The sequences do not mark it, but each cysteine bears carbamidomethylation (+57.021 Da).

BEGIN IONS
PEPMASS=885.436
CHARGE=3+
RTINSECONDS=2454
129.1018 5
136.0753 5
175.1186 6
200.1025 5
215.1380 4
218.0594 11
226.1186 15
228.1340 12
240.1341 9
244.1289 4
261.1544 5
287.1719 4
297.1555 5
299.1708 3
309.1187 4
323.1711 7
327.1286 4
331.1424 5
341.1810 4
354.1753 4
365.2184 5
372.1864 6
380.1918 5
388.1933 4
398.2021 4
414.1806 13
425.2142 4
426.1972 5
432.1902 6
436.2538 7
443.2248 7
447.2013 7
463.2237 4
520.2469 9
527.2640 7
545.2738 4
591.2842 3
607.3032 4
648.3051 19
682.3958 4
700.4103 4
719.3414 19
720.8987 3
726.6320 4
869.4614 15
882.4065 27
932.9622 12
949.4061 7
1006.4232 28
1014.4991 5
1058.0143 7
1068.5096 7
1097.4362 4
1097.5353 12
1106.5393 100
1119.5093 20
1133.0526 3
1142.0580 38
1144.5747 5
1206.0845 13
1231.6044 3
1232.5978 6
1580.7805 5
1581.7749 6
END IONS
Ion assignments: [(136.0753, "Imm-Y"), (175.1186, "y1"), (200.1025, "QA internal"), (226.1186, "b3-18"), (228.1340, "VQ internal"), (244.1289, "b3"), (297.1555, "QAP internal"), (299.1708, "VQA internal"), (354.1753, "b4-18"), (372.1864, "b4"), (388.1933, "y4-18"), (425.2142, "b5-18"), (426.1972, "b5-17"), (443.2248, "b5"), (463.2237, "y5"), (520.2469, "y6"), (591.2842, "y7"), (648.3051, "y8"), (719.3414, "y9"), (882.4065, "y10"), (932.9622, "y21^2"), (1014.4991, "y22^2"), (1058.0143, "y23^2"), (1068.5096, "y12"), (1097.5353, "y24-18^2"), (1106.5393, "y24^2"), (1133.0526, "y25-18^2"), (1142.0580, "y25^2"), (1206.0845, "y26^2")]
Hits: {"GSVQAPSYGARPVSSAASVYAGAGGSGSR": 0.99}
Modified residues: none
Calculated monoisotopic mass: 2653.2845 Da
Intensity explained: 61%
Cleavages seen: 14 of 28
From protein: Keratin, type I cytoskeletal 18 (KRT18, P05783)
Organism: Homo sapiens
Precursor neutral mass: 2653.286 Da

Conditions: Species: Homo sapiens. The sample: clinical group: histologically normal; time: fetal; material: ovary; extract: basic reversed-phase peptide fractionation; method: basic reversed-phase fractionation, LTQ Orbitrap Elite; fraction: 07. Fragmentation method: HCD.